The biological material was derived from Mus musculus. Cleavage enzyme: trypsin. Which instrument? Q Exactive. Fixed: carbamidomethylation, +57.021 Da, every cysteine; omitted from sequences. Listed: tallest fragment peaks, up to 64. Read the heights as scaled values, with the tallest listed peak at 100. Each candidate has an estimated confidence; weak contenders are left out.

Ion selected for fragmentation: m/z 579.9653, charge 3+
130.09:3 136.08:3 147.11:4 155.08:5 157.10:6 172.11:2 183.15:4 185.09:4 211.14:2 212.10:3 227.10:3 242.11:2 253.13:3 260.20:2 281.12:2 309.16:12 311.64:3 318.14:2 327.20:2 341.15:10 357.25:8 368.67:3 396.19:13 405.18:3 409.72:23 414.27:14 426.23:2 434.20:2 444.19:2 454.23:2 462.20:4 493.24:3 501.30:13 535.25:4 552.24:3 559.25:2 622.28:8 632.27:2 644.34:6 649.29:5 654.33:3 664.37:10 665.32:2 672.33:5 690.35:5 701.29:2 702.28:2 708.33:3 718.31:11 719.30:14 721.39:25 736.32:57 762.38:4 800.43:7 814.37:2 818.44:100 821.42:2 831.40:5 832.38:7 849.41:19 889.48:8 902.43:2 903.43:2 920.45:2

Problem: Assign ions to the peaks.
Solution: y1 = 147.11, y2 = 260.20, y3 = 357.25, y4 = 414.27, y5 = 501.30, y6 = 664.37, y7 = 721.39, y8 = 818.44, y8²⁺ = 409.72, y9 = 889.48, b2 = 185.09, b4 = 396.19, b5 = 493.24, b6 = 622.28, b7 = 736.32, b8 = 849.41, b9 = 920.45, y1-NH3 = 130.09, y8-H2O = 800.43, b7-H2O = 718.31, b7-NH3 = 719.30, b8-H2O = 831.40, b8-NH3 = 832.38, b9-H2O = 902.43, b9-NH3 = 903.43, a2 = 157.10, a7 = 708.33, a8 = 821.42, internal-PG = 155.08, internal-PL-CO = 183.15, internal-PL = 211.14, internal-PN = 212.10, internal-PE = 227.10, internal-SGP = 242.11, internal-PPN = 309.16, internal-PGY = 318.14, internal-NPE = 341.15, internal-PGYS = 405.18, internal-PENI = 454.23, internal-PGYSG = 462.20, internal-PPNPE = 535.25, internal-PNPEN = 552.24, internal-PGYSGP = 559.25, internal-PPNPEN = 649.29, internal-PNPENI = 665.32, immonium Y = 136.08

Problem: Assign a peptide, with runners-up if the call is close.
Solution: {"SPPNPENIAPGYSGPLK": "secure, 98%"}

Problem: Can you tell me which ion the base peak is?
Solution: The peak at m/z 818.44 is y8: the last 8 residues (PGYSGPLK), charge 1+.

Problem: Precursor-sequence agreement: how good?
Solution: The error is +0.4 ppm, given a calculated m/z of 579.9651.

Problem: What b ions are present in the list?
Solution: b2, b4, b5, b6, b7, b8 and b9.